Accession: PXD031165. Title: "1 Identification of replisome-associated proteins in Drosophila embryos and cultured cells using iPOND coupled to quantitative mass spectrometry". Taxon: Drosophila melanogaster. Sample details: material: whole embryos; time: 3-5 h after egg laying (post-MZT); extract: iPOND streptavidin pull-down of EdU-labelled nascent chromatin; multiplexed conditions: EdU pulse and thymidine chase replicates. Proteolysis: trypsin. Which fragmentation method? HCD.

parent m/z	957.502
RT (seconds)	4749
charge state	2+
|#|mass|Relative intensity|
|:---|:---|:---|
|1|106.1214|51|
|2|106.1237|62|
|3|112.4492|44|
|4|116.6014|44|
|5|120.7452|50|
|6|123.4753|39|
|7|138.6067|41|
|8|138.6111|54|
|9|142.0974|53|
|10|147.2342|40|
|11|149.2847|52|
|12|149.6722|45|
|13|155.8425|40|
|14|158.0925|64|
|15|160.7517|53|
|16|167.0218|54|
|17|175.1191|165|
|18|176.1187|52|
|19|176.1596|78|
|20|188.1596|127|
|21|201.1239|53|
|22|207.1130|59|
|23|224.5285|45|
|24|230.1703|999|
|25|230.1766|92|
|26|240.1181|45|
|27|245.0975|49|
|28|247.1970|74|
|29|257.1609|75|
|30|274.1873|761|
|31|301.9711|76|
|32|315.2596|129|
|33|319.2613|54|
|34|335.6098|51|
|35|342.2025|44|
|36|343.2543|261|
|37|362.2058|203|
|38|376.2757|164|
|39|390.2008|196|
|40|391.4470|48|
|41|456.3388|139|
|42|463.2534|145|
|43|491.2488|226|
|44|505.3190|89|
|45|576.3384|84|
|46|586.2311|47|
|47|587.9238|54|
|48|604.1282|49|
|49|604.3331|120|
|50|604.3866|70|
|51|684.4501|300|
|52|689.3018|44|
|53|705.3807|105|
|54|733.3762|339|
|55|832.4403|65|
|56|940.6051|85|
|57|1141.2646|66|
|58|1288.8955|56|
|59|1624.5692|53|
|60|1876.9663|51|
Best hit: (tmt)-C(cam)TLEVSFEDVEK(tmt)
Match probability: 0.99
Monoisotopic mass: 1912.9858 Da
Explained intensity: 41%
Protein: DNA replication licensing factor Mcm6 (Mcm6, Q9V461)
Location: 53-64
Organism: Drosophila melanogaster
Assigned peaks: 230.1703 is whole tag, 342.2025 is int LEV, 362.2058 is a(1), 376.2757 is y(1), 390.2008 is b(1), 463.2534 is a(2), 491.2488 is b(2), 505.3190 is y(2), 576.3384 is a(3), 604.3331 is b(3), 604.3866 is y(3), 705.3807 is a(4), 733.3762 is b(4), 832.4403 is b(5)